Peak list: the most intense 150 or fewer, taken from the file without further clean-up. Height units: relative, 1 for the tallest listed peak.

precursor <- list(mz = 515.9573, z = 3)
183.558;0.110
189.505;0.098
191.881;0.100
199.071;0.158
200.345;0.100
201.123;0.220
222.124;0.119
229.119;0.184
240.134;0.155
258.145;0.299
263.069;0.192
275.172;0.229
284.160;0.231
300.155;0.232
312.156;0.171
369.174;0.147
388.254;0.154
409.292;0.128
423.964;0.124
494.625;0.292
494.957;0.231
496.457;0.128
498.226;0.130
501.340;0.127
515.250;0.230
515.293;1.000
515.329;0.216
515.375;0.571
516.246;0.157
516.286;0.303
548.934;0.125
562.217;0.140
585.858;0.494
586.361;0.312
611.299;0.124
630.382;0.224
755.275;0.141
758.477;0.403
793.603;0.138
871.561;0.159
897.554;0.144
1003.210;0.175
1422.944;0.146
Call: M(+15.99)DIADLLKEIIQK [99%]
Mods: oxidation on M1; Theoretical neutral mass: 1544.8484 Da; Mass error: +1.1 ppm; Share of listed intensity explained: 43%; Cleavages seen: 9 of 12; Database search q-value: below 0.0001; Source protein: Transcription termination/antitermination protein NusA (nusA, Q8KFT2); Protein positions: 42-54; Organism: Chlorobaculum tepidum; Observed mass: 1544.850 Da
Annotated peaks:
b2-CH4SO	199.071
y2-NH3	258.145
b2	263.069
y2	275.172
int DIA	300.155
b3-CH4SO	312.156
y3	388.254
precursor-CH4SO^3+	494.625
precursor-CH4SO^3+ 13C	494.957
y4	501.340
b5	562.217
y10^2+	585.858
y10^2+ 13C	586.361
b6-CH4SO	611.299
y5	630.382
y6	758.477
y7	871.561

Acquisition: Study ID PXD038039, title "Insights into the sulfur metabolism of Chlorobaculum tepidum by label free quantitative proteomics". Sample: Chlorobaculum tepidum TLS. Lysis in S-TRAP buffer, TCEP/IAA, S-TRAP digestion, C18 desalting; nanoLC (C18, 45 min gradient for globules, 180 min for cells) on Orbitrap Fusion Lumos, DDA, HCD. Conditions of this sample: material: whole cell lysate; time: 40 hours post incubation. Enzyme used for proteolysis: trypsin. The experiment used HCD for fragmentation.